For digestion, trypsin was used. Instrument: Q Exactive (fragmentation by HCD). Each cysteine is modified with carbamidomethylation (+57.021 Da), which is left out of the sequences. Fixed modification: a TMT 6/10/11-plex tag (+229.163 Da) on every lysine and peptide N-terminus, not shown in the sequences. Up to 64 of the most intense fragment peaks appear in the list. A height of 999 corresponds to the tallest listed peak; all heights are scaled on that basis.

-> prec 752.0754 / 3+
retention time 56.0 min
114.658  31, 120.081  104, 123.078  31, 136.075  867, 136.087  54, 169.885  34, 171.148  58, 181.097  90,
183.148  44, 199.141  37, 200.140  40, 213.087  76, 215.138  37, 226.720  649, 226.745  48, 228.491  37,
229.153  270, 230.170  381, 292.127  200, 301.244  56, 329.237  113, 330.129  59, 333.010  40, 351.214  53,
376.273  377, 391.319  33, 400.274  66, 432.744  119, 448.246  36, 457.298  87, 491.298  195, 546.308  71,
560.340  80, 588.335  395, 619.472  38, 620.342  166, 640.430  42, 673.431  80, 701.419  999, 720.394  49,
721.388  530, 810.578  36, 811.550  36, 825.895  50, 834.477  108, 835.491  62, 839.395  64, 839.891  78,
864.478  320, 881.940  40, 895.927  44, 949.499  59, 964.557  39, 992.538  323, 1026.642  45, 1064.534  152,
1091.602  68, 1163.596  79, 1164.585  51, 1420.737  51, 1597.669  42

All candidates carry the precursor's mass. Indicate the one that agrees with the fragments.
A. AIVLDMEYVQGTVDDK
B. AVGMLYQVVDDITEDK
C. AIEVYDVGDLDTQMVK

AVGMLYQVVDDITEDK, listed as B.

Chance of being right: 90%
Fragment ions:
376.273: y1
491.298: y2
620.342: y3
721.388: y4
834.477: y5
949.499: y6
1064.534: y7
1163.596: y8
400.274: b2
457.298: b3
588.335: b4
701.419: b5
864.478: b6
992.538: b7
1091.602: b8
1420.737: b11
560.340: a4
673.431: a5
964.557: a7
171.148: VV-CO internal
199.141: VV internal
215.138: IT internal
292.127: YQ internal
330.129: VDD internal
136.075: Y immonium
230.170: cleaved tag
835.491: y5+i
1164.585: y8+i